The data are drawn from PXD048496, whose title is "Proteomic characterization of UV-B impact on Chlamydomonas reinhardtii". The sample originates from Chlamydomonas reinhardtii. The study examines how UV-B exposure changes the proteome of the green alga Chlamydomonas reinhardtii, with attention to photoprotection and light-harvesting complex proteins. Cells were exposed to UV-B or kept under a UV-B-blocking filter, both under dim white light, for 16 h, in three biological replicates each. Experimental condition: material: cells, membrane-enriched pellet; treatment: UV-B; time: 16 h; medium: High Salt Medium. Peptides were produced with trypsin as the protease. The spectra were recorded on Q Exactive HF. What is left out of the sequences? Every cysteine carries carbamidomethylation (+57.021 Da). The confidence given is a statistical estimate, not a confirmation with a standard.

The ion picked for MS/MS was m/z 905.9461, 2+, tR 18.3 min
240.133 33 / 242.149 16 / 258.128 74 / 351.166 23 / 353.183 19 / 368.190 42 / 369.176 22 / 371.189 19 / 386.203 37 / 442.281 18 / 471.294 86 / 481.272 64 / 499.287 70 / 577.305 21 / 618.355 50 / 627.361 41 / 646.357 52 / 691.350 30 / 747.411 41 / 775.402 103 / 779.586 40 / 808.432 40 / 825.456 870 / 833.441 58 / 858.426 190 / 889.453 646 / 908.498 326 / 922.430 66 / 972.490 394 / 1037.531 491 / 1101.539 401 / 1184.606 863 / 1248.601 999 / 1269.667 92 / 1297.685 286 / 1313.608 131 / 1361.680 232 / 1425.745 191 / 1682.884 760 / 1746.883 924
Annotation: 577.305 y5; 691.350 y7; 889.453 y9; 386.203 b3; 499.287 b4; 646.357 b5; 775.402 b6; 922.430 b7; 825.456 y9-CH4SO; 972.490 y10-CH4SO; 1101.539 y11-CH4SO; 1248.601 y12-CH4SO; 1361.680 y13-CH4SO; 240.133 b2-H2O; 368.190 b3-H2O; 369.176 b3-NH3; 481.272 b4-H2O; 471.294 a4; 618.355 a5
First choice: KEQIFEM[Oxidation]PTGGAAIM[Oxidation]R
Confidence in the match: good, 90%
Elemental formula: C77H127N21O25S2
Precursor mass error: +1.3 ppm
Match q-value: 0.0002
Protein: Photosystem I reaction center subunit II, chloroplastic (psaD, Q39615)
Residues whose order the peaks leave open: K1-Q3, P8-T9, A12-R16